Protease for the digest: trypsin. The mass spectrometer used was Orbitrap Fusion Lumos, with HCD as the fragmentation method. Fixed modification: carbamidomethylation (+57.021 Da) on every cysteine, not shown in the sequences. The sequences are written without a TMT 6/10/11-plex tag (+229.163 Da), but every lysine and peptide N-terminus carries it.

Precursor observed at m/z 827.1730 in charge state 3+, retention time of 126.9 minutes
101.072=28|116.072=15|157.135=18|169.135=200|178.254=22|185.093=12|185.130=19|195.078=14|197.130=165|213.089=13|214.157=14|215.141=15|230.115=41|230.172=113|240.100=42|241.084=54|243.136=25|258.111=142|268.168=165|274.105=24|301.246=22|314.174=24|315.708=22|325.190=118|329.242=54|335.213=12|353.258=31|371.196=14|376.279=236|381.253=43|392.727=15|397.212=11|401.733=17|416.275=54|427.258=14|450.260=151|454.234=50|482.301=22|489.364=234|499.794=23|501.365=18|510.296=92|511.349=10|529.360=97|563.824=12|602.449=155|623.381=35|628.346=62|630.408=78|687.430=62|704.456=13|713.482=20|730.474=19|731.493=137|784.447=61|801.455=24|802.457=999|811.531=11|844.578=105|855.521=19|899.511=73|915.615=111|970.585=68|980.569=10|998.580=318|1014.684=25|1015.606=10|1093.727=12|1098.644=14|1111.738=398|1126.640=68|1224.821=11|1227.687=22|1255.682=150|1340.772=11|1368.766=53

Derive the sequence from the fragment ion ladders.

The neutral mass of the precursor (m/z 827.1730, 3+) is 2478.497 Da.

y ions, from the C-terminus, starting at water plus a proton (19.018):
y1 376.279: +357.261 = K(+229.16)
y2 489.364: +113.085 = L/I
y3 602.449: +113.085 = L/I
y4 731.493: +129.044 = E
y5 844.578: +113.085 = L/I
y6 915.615: +71.037 = A
y7 1014.684: +99.069 = V
y8 1111.738: +97.054 = P
y9 1224.821: +113.083 = L/I
What remains between the final y ion and the whole peptide (MH+)? 1254.68 = a gap that this step does not resolve

Stepping through the b ions from the N-terminus, beginning from a proton (1.007):
b1 329.242: +328.235 = V with the terminal +229.16
b2 416.275: +87.033 = S
b3 529.360: +113.085 = L/I
b4 630.408: +101.048 = T
b5 687.430: +57.022 = G
b6 802.457: +115.027 = D
b7 899.511: +97.054 = P
b8 998.580: +99.069 = V
b9 1126.640: +128.060 = Q
b10 1255.682: +129.042 = E
b11 1368.766: +113.084 = L/I

The peptide VSLTGDPVQEIPVALEILK is the match, with a theoretical mass of 2478.471 Da. The ladders do not distinguish L from I.

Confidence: confident, 99%
Assignments: b6 at 802.457, y8 at 1111.738, b8 at 998.580, y1 at 376.279, y2 at 489.364, int. PV-CO at 169.135, int. PVA at 268.168, int. PV at 197.130, y3 at 602.449, b10 at 1255.682, int. QE at 258.111, y4 at 731.493, int. PVQ at 325.190, cleaved tag at 230.172, y6 at 915.615, y5 at 844.578, b3 at 529.360, int. PVALE at 510.296, b4 at 630.408, b7 at 899.511, a8 at 970.585, b9 at 1126.640, b5 at 687.430, b6-H2O at 784.447, b1 at 329.242, b2 at 416.275, b11 at 1368.766, int. PVQE at 454.234, int. IPVA at 381.253, int. QE-H2O at 240.100, int. QE-CO at 230.115, int. PVALEI at 623.381, Imm-Q at 101.072, y7 at 1014.684, int. EI at 243.136, int. TGD at 274.105, int. ALE at 314.174, a1 at 301.246, a10 at 1227.687, y4-H2O at 713.482, int. AL at 185.130, int. AL-CO at 157.135, a3 at 501.365, int. LT at 215.141, a9 at 1098.644, int. ALEI at 427.258, int. QEI at 371.196, int. DP at 213.089, y8-H2O at 1093.727, int. DP-CO at 185.093, y9 at 1224.821, a11 at 1340.772, b8-H2O at 980.569, b3-H2O at 511.349